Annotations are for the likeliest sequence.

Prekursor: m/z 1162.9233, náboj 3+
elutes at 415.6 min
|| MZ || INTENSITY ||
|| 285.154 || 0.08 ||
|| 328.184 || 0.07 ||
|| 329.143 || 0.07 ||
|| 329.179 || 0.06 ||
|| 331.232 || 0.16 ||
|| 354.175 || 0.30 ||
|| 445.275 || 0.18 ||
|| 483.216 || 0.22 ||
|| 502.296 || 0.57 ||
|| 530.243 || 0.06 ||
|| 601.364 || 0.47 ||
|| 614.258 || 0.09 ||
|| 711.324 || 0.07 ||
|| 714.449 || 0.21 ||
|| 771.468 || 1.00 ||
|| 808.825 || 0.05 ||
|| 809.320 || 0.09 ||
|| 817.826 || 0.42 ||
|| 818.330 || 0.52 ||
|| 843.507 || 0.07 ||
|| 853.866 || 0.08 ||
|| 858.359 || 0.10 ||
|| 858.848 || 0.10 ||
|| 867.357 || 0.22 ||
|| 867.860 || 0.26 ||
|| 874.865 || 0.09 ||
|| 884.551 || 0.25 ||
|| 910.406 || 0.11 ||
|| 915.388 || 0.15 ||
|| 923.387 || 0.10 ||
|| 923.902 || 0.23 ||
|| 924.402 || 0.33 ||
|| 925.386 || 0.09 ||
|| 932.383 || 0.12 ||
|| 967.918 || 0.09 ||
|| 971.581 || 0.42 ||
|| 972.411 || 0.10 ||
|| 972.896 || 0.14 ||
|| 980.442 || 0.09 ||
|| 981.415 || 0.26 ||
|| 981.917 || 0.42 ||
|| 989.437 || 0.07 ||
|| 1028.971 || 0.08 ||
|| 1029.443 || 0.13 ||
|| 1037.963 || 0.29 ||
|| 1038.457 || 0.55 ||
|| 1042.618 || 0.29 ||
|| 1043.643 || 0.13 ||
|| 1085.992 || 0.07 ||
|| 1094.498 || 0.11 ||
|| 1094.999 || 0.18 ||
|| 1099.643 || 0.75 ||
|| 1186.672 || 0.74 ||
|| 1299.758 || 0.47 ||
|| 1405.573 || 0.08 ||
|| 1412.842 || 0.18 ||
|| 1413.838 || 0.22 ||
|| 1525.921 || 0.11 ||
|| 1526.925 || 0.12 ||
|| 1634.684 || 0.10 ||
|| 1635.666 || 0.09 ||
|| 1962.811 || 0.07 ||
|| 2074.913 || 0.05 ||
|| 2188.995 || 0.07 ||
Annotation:
331.232: y3 +LAK
445.275: y4 +N
502.296: y5 +G
601.364: y6 +V
714.449: y7 +I
771.468: y8 +G
884.551: y9 +L
971.581: y10 +S
1042.618: y11 +A
1099.643: y12 +G
1186.672: y13 +S
1299.758: y14 +L
1412.842: y15 +I
1525.921: y16 +L
711.324: b6
989.437: b8 +MF
981.415: b16++
2074.913: b17 +L
1037.963: b17++
1094.498: b18++ +I
972.411: b8-NH3
972.896: b16-NH3++
1029.443: b17-NH3++
1085.992: b18-NH3++
285.154: internal-GNL
328.184: internal-DVL
329.143: internal-NDV
329.179: internal-LSGA
354.175: internal-PQQ
483.216: internal-PQQE
614.258: internal-PQQEM
981.917: b16++ M+1
1038.457: b17++ M+1
1094.999: b18++ M+1
1413.838: y15 M+1
1526.925: y16 M+1
First choice: DLPQQEMFTDHYQNDVLILSGASLGIVGNLAK - 0.99
Mods: none; Elemental formula: C154H244N40O50S; Error: -0.6 ppm; Explained intensity: 71%; Source protein: Lipoxygenase domain-containing protein (TRIADDRAFT_63720, B3RR87); Residues: 163-194; Residues the ladder does not order: D1-E6, M7-F8, T9-V16, L30-K32

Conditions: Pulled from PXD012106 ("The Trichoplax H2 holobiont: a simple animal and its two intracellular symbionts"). The sample under study is from Trichoplax sp. H2. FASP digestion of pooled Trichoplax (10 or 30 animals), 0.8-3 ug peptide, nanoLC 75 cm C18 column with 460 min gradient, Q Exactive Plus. Recorded for this sample: material: whole animals. Proteolytic enzyme: trypsin. Method used for fragmentation: HCD.